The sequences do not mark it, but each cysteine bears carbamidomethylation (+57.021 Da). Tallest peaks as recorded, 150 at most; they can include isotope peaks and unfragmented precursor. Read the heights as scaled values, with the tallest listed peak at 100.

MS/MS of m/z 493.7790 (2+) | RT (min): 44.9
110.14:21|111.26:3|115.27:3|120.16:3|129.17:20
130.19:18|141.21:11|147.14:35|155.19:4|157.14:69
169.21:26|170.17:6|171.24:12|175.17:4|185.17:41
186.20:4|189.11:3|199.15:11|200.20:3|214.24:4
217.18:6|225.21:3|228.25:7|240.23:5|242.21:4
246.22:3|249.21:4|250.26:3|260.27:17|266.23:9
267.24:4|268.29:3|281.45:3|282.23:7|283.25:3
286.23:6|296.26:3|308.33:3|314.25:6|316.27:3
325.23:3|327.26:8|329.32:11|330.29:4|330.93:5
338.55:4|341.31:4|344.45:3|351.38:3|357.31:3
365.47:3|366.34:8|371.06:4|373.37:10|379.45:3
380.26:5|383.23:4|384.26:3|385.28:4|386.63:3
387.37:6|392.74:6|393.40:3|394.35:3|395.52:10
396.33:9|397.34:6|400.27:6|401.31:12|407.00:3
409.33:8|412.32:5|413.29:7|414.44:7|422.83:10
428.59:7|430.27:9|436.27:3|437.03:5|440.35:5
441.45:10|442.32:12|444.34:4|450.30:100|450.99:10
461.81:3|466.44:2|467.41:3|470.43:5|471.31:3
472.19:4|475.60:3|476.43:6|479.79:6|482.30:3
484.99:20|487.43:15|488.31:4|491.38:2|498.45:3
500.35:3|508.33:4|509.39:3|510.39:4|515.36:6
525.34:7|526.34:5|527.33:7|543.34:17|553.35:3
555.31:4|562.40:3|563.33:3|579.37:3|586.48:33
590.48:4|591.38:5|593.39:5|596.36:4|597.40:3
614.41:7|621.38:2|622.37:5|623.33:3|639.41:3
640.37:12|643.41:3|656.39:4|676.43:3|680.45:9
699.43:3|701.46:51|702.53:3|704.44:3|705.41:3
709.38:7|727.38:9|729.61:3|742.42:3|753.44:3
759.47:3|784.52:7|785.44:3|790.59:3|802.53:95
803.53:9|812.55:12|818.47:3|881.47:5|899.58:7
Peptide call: SPTDVNLIK
Assignment confidence: 99%
Modifications: none
Mass error: -1.0 ppm
Explained intensity: 49%
From protein: Uncharacterized protein (SPN3US_0126, G5DEL9)
Location: 59-67
Residues whose order the peaks leave open: none
Fragment matches: 147.14 y1, 260.27 y2, 373.37 y3, 487.43 y4, 586.48 y5, 701.46 y6, 802.53 y7, 899.58 y8, 450.30 y8^2+, 185.17 b2, 286.23 b3, 401.31 b4, 500.35 b5, 614.41 b6, 727.38 b7, 129.17 y1-H2O, 784.52 y7-H2O, 441.45 y8-H2O^2+, 383.23 b4-H2O, 482.30 b5-H2O, 596.36 b6-H2O, 709.38 b7-H2O, 157.14 a2, 812.55 a8, 484.99 prec-H2O^2+, 488.31 y4 iso1, 702.53 y6 iso1, 803.53 y7 iso1

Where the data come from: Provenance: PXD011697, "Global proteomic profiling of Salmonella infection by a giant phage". The sample was obtained from Salmonella phage SPN3US. Conditions of this sample: material: cells; medium: M9CA medium with glucose. Digestion of the proteins employed trypsin. The peptides were measured on Orbitrap Fusion Lumos. Fragment masses are of low resolution, good to about 0.5 m/z.